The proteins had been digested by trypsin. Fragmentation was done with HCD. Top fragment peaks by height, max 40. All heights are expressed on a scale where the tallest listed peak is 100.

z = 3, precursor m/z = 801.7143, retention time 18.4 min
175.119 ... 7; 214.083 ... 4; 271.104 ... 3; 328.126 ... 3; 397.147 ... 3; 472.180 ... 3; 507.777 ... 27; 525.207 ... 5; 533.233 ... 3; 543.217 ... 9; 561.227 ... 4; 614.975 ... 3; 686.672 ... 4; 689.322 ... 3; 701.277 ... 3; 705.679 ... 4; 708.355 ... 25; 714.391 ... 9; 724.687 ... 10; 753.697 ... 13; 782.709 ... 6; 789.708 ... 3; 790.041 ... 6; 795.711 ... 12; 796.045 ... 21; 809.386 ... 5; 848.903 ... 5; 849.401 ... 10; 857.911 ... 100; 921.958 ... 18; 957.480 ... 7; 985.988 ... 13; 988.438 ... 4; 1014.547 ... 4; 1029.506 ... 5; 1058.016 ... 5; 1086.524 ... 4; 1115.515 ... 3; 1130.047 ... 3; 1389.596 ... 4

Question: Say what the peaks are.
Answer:
y1+ +R 175.119
y6+ 714.391
y9+ +SGR 1014.547
y9++ 507.777
y13++ 708.355
y15++ +SD 809.386
y16++ +P 857.911
y17++ +K 921.958
y18++ +A 957.480
y19++ +G 985.988
y20++ +S 1029.506
y21++ +G 1058.016
y22++ +G 1086.524
y22+++ 724.687
y23++ +S 1130.047
y23+++ 753.697
y24+++ +S 782.709
b8+ 561.227
b9+ +K 689.322
b12+ +PSD 988.438
b16+ 1389.596
y16-H2O++ 848.903
y16-NH3++ 849.401
b3-H2O+ 214.083
b4-H2O+ 271.104
b5-H2O+ 328.126
b7-H2O+ 472.180
b8-H2O+ 543.217
a8+ 533.233
parent-H2O+++ 795.711
parent-NH3+++ 796.045

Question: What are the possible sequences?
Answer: GSSGGSGAKPSDSAQDSGRPNTLNR (confidence 99%)